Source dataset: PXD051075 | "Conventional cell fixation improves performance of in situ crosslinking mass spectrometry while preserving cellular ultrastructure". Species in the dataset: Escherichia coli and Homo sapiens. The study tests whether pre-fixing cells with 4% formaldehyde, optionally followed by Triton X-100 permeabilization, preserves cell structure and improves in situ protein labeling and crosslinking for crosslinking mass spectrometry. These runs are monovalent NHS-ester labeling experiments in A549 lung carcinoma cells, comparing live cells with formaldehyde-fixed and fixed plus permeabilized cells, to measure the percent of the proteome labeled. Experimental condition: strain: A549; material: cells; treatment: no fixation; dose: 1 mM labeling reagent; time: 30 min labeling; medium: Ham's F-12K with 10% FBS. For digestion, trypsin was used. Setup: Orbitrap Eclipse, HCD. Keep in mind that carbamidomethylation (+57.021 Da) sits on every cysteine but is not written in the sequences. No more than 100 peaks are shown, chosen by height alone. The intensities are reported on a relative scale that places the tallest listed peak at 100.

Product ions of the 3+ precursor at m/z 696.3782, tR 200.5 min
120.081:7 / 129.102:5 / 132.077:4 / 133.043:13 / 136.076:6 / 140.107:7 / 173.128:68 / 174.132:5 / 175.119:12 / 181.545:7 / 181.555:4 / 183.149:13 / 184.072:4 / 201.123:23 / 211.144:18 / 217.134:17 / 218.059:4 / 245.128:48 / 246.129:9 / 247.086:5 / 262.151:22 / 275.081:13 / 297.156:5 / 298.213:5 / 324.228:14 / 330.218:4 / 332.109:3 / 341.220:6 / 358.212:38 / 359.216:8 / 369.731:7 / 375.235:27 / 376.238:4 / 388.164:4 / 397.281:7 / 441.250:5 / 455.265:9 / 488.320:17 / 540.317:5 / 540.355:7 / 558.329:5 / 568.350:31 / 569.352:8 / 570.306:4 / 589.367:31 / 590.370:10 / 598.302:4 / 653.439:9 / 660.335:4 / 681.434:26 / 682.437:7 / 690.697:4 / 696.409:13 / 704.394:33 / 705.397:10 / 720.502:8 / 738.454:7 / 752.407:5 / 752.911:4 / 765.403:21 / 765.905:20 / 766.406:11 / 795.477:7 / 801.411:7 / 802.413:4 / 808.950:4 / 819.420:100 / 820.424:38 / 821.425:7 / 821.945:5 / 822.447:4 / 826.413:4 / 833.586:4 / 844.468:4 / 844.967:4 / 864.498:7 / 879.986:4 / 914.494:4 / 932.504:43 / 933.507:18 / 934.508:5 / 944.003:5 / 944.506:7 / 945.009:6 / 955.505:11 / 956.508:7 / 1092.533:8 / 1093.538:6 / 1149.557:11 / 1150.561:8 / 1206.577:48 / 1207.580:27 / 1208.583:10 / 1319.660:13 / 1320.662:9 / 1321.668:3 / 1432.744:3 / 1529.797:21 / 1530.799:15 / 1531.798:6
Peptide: TVPFLPLLGGCIDDTILSR
Est. probability: 99%
Also possible: -
Chemical formula: C94H155N23O28S
Precursor mass error: -0.2 ppm
Matched intensity: 85%
Bond coverage: 16 of 18
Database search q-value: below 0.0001
Protein's organism: Homo sapiens
Precursor neutral mass: 2086.113 Da
Matched peaks:
y7: 819.420
a2: 173.128
y11: 1206.577
int. PF: 245.128
y8: 932.504
y7 isotope: 820.424
y3-NH3: 358.212
y6: 704.394
y5: 589.367
int. PFLPL: 568.350
y3: 375.235
y11 isotope: 1207.580
int. PFLPLL: 681.434
b2: 201.123
y2: 262.151
y14^2+: 765.403
y14: 1529.797
y14^2+ isotope: 765.905
y8 isotope: 933.507
int. LP: 211.144
y4: 488.320
int. PF-CO: 217.134
y14 isotope: 1530.799
int. LPL: 324.228
int. LP-CO: 183.149
int. GGC: 275.081
y12: 1319.660
immonium C(cam): 133.043
y1: 175.119
y10: 1149.557
y14^2+ 2nd isotope: 766.406
y5 isotope: 590.370
y11 2nd isotope: 1208.583
y6 isotope: 705.397
int. PFLP: 455.265
y12 isotope: 1320.662
int. PF isotope: 246.129
y10 isotope: 1150.561
y9: 1092.533
int. PFLPL isotope: 569.352
y3-NH3 isotope: 359.216
y7-H2O: 801.411
y7 2nd isotope: 821.425
int. PFLPLL isotope: 682.437
y17^2+ isotope: 944.506
immonium F: 120.081
y9 isotope: 1093.538
y14 2nd isotope: 1531.798
int. LLGG: 341.220
y17^2+ 2nd isotope: 945.009
b5-H2O: 540.317
b5: 558.329
y8 2nd isotope: 934.508
y17^2+: 944.003
y15^2+: 821.945
a2 isotope: 174.132
int. GC: 218.059
y12^2+: 660.335
prec-NH3^3+: 690.697
y15^2+ isotope: 822.447
int. LGGC: 388.164
y8-H2O: 914.494
y7-H2O isotope: 802.413
int. PLLGGC: 598.302
y3 isotope: 376.238
y12 2nd isotope: 1321.668
y13: 1432.744
int. DDT: 332.109